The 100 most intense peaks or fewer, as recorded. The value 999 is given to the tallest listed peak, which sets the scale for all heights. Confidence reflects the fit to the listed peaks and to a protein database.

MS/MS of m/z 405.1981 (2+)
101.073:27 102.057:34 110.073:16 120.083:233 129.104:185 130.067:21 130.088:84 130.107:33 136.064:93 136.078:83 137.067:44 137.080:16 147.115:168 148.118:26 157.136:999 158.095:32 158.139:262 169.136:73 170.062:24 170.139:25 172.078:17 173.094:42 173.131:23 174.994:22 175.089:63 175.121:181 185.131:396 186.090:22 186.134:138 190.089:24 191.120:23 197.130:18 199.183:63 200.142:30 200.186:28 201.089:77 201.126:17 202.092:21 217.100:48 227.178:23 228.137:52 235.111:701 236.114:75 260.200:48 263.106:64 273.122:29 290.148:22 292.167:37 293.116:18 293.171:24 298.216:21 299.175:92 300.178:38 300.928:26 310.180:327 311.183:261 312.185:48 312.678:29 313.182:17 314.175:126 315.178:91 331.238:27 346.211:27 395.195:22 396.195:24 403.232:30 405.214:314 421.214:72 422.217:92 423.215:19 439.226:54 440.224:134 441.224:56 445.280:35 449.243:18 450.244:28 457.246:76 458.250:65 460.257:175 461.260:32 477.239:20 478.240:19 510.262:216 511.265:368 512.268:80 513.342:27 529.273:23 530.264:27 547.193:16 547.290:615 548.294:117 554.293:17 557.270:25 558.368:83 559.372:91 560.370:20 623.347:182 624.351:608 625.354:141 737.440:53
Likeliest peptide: DFSGLDR - 0.99
Mods: none | Formula: C34H52N10O13 | Precursor mass error: +12.5 ppm | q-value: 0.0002 | Measured neutral mass: 808.382 Da | Order not fixed by the main ion series: D1-F2
Explained peaks: 235.111 [a2], 547.290 [y5], 120.083 [imm F], 175.121 [y1], 460.257 [y4], 548.294 [y5 iso1], 236.114 [a2 iso1], 263.106 [b2], 461.260 [y4 iso1], 158.095 [y1-NH3], 403.232 [y3], 273.122 [y2-NH3], 530.264 [y5-NH3], 396.195 [parent-H2O²⁺], 290.148 [y2]
Probable second peptide in the scan: KAEQPVLNALK [z=3] - 147.115 [y1], 200.142 [b2], 260.200 [y2], 331.238 [y3], 445.280 [y4], 457.246 [b4], 558.368 [y5]

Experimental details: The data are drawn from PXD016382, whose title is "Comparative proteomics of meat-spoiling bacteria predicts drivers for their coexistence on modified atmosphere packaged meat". Experimental condition: material: bacterial cells; medium: meat simulation medium; time: exponential growth phase. Proteins were proteolysed with trypsin. Fragment spectra were generated by HCD and measured on Q Exactive HF-X.